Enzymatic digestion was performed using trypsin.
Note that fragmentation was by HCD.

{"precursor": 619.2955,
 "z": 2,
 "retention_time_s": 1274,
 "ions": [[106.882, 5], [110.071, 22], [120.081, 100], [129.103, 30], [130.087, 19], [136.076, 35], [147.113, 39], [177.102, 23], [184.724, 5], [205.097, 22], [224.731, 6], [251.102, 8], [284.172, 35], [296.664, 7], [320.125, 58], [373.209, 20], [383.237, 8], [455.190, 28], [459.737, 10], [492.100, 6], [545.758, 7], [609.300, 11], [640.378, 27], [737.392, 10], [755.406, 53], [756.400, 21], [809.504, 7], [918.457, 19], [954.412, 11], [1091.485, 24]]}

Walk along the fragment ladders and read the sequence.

Precursor m/z 619.2955 at 2+ works out to 1236.576 Da neutral mass.

y series from the C-terminal end, starting value H2O + H+ (19.018):
y1 147.113: +128.095 = K
y2 284.172: +137.059 = H
y3 383.237: +99.065 = V
y5 640.378: +257.141 = a gap that could be E + K, or R + T
y6 755.406: +115.028 = maybe D
y7 918.457: +163.051 = Y
From the end of the y ladder to the whole peptide (MH+): 319.13 = a gap, left open

b-ion ladder, read starting at the N-terminus, from a single proton (1.007):
b2 205.097: +204.090 = a gap that could be F + G
b3 320.125: +115.028 = D
b(n) 954.412: +634.287 = a gap, left open
b(n) 1091.485: +137.073 = H
The last b ion falls 128.09 short of MH+ minus water, which corresponds to K

Together the steps give [gap 204.090]DY[gap 115.028][gap 257.141]VHK, with each open stretch written as its mass.

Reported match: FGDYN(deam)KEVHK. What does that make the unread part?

204.090: FG, 204.090 by calculation
115.028: N(deam), 115.027 by calculation
257.141: KE, 257.138 by calculation
Peptide mass: 1236.578 Da (calculated).

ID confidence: confident, 99%
Identified fragments: y1 = 147.113, y2 = 284.172, y3 = 383.237, y5 = 640.378, y6 = 755.406, y7 = 918.457, y7^2+ = 459.737, y9^2+ = 545.758, b2 = 205.097, b3 = 320.125, b8 = 954.412, b9 = 1091.485, y1-18 = 129.103, y1-17 = 130.087, y6-18 = 737.392, a2 = 177.102, immonium H = 110.071, immonium F = 120.081, immonium Y = 136.076